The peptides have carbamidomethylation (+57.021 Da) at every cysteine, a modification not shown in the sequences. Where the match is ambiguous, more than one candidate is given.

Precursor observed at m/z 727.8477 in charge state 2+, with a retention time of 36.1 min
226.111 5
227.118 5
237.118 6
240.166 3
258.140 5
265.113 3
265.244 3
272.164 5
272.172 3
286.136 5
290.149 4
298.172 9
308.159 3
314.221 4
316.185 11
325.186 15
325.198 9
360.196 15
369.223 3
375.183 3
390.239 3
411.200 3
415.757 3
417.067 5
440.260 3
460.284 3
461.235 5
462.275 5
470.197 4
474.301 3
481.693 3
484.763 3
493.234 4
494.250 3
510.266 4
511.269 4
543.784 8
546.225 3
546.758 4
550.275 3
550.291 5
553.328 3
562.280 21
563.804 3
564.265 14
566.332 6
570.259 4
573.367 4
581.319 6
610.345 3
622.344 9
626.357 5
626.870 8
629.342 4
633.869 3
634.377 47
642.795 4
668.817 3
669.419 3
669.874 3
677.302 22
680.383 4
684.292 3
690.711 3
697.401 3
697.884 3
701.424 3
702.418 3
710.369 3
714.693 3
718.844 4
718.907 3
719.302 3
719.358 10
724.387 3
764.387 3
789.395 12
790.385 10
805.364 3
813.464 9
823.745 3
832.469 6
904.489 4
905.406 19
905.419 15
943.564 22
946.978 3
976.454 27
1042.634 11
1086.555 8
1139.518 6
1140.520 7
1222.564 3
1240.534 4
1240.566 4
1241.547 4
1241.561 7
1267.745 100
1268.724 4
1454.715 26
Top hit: TITYADLDAMANR, probability 99%
Mods: none | Formula: C61H99N17O22S | Calculated monoisotopic mass: 1453.6871 Da | Error: -4.3 ppm | Intensity explained: 23% | Bonds covered: 8 of 12 | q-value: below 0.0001 | Protein: Very-long-chain acyl-CoA synthetase (CCNA_02384, A0A0H3CAI6) | Residues: 58-70 | Organism: Caulobacter vibrioides | Observed mass: 1453.681 Da
Peak assignments: {"b3-H2O": 298.172, "b3": 316.185, "y3": 360.196, "b4-H2O": 461.235, "b5": 550.291, "y5": 562.280, "y10^2+": 570.259, "y12-NH3^2+": 668.817, "y6": 677.302, "prec-H2O^2+": 718.844, "y7": 790.385, "y8": 905.419, "y9": 976.454, "y10": 1139.518, "y10 iso1": 1140.520, "y11-H2O": 1222.564, "y11": 1240.566}

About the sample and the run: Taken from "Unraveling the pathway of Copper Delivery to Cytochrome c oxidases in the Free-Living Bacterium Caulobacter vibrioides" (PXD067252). This sample is of Caulobacter vibrioides NA1000 origin. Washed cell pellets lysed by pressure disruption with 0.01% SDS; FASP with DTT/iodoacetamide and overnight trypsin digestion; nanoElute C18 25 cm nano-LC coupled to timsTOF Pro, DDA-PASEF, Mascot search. The sample: strain: NA1000; material: whole cells. The peptides come from proteins digested with trypsin. Analysis was carried out on timsTOF Pro.